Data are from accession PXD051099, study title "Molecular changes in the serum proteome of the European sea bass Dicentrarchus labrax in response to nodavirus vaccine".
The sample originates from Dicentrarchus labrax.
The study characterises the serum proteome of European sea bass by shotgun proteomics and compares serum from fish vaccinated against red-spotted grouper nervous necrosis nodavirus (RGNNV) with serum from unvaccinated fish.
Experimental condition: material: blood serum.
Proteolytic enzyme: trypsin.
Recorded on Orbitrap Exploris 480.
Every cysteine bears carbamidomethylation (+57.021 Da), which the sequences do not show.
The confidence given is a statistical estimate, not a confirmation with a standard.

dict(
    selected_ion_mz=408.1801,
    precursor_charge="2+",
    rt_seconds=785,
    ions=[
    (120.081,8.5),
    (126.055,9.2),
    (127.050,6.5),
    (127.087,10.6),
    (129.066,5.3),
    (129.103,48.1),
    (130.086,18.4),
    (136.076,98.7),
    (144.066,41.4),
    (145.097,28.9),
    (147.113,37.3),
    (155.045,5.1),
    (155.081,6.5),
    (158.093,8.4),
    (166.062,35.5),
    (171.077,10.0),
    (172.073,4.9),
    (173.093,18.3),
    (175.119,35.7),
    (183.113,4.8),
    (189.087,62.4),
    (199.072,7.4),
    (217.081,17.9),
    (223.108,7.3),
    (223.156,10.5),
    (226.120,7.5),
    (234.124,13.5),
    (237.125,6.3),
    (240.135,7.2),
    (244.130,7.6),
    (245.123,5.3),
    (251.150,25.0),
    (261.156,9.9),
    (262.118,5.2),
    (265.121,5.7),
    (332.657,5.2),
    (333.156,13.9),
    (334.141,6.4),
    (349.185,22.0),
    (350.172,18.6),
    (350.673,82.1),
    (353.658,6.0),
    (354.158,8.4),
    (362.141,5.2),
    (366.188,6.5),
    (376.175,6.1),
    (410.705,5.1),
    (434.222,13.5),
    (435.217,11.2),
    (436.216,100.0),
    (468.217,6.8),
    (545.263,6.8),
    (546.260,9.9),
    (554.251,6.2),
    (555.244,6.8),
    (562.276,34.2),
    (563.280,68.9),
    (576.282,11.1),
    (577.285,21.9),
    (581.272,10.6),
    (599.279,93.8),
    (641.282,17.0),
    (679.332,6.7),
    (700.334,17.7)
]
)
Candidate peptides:
* DTYSSSR: very high, 98%
Modified residues: none
Calculated monoisotopic mass: 814.3457 Da
Organism: Dicentrarchus labrax
Neutral mass: 814.346 Da
Residues whose order the peaks leave open: none
Peak identities:
136.076  Y immonium
158.093  y(1)-NH3
175.119  y(1)
189.087  a(2)
199.072  b(2)-H2O
217.081  b(2)
237.125  TY-CO internal
245.123  y(2)-NH3
265.121  TY internal
349.185  y(3)
350.673  y(6)++
362.141  b(3)-H2O
436.216  y(4)
581.272  y(5)-H2O
599.279  y(5)
700.334  y(6)